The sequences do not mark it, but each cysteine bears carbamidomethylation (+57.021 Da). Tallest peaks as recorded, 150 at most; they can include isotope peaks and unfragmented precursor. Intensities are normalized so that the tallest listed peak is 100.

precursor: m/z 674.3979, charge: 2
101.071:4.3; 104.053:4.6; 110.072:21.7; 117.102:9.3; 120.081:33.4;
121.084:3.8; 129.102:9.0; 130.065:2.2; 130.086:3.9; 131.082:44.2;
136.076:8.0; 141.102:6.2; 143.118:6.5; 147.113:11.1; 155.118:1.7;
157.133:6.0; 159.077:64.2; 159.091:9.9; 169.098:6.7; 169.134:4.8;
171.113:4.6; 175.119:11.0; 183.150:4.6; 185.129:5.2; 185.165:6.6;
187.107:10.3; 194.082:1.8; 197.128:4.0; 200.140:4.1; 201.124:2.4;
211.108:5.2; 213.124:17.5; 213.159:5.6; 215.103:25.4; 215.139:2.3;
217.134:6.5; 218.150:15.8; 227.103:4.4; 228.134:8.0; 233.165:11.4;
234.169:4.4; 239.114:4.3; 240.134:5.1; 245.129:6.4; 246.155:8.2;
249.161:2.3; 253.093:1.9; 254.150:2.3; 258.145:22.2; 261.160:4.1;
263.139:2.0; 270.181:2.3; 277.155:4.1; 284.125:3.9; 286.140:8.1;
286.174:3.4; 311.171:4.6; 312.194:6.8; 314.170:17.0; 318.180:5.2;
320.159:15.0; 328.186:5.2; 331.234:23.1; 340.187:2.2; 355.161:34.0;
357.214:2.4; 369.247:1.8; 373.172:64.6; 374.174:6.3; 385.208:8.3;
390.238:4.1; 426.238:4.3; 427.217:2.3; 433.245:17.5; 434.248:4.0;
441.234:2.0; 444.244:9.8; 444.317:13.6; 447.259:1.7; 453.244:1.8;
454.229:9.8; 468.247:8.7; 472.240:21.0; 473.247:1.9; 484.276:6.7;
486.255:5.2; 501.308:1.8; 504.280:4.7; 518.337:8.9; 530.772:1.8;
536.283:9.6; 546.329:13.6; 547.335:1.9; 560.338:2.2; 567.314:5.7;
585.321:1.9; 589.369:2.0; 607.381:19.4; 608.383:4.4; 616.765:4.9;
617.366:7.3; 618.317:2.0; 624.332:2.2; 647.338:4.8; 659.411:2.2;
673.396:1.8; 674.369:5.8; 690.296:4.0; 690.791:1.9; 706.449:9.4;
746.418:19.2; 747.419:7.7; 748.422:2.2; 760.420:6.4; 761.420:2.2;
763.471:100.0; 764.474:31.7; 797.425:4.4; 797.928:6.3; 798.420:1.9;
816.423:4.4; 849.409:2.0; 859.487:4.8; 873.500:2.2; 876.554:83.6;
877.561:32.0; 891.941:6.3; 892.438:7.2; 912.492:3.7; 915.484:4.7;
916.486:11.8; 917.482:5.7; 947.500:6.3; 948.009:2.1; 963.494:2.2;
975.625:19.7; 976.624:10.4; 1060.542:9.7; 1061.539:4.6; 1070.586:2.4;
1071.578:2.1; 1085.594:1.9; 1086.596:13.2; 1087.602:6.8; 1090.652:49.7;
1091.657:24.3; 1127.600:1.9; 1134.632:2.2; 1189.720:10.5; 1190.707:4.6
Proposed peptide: SAVDVLGVYLLAK
Conf.: 99%
Calculated monoisotopic mass: 1346.7810 Da | Precursor mass error: +0.2 ppm | Share of listed intensity explained: 64% | Source protein: Phosphoenolpyruvate carboxylase (ppc, A0A3G8M6Q0) | Location: 497-509 | Order taken from the database: S1-A2
Fragment annotation:
129.10,y1-H2O
130.09,y1-NH3
131.08,a2
136.08,Y immonium
143.12,int(AV-CO)
147.11,y1
157.13,int(LA-CO)
159.08,b2
171.11,int(AV)
185.13,int(LA)
185.17,int(VL-CO)
187.11,int(VD-CO)
200.14,y2-H2O
201.12,y2-NH3
213.16,int(VL)
215.10,int(VD)
218.15,y2
240.13,b3-H2O
249.16,int(YL-CO)
258.15,b3
263.14,int(VY)
270.18,int(VLG)
277.16,int(YL)
286.14,int(AVD)
314.17,int(VDV)
320.16,int(GVY)
328.19,int(DVL)
331.23,y3
355.16,b4-H2O
369.25,int(VLGV)
373.17,b4
374.17,b4 iso1
385.21,int(AVDV)
390.24,int(YLL)
433.25,int(LGVY)
434.25,int(LGVY) iso1
444.24,a5
444.32,y4
454.23,b5-H2O
472.24,b5
473.25,b5 iso1
567.31,b6-H2O
585.32,b6
607.38,y5
608.38,y5 iso1
624.33,b7-H2O
706.45,y6
763.47,y7
764.47,y7 iso1
876.55,y8
877.56,y8 iso1
975.63,y9
976.62,y9 iso1
1090.65,y10
1091.66,y10 iso1
1189.72,y11

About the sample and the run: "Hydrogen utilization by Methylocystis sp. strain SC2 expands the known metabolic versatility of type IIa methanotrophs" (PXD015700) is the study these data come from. Sample: Methylocystis hydrogenophila. Digestion of the proteins employed trypsin. What were the spectra measured on? Q Exactive.